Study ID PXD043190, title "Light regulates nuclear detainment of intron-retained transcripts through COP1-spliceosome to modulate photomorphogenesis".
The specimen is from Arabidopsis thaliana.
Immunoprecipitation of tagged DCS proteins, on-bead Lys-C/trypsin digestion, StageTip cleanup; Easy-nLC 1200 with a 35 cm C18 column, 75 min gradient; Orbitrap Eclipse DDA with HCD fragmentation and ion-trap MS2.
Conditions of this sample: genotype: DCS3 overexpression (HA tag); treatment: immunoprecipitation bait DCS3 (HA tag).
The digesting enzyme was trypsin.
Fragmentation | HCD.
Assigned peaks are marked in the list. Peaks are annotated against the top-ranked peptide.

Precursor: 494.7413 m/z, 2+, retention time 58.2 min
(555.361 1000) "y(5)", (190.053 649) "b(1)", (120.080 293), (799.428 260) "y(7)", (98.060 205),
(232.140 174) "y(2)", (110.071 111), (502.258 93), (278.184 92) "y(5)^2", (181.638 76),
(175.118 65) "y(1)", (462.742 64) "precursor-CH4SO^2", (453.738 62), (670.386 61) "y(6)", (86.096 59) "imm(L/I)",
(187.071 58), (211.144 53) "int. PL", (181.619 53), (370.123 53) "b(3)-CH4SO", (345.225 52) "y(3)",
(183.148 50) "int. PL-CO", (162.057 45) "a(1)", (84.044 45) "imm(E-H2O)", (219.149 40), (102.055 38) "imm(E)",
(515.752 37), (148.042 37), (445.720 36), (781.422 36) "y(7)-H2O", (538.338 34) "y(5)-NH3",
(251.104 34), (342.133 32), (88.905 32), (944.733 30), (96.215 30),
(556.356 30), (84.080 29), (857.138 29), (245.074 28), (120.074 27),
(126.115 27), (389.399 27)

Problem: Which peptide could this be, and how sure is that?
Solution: (+42.01)-M(+15.99)EDPLIGR
Match confidence: 0.99

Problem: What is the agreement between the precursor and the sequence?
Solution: m/z calculated: 494.7420. Resulting error: -1.5 ppm.

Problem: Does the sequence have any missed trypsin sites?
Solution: None were missed.

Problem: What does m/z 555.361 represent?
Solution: It is y(5) at m/z 555.361: the last 5 residues (PLIGR), charge 1+.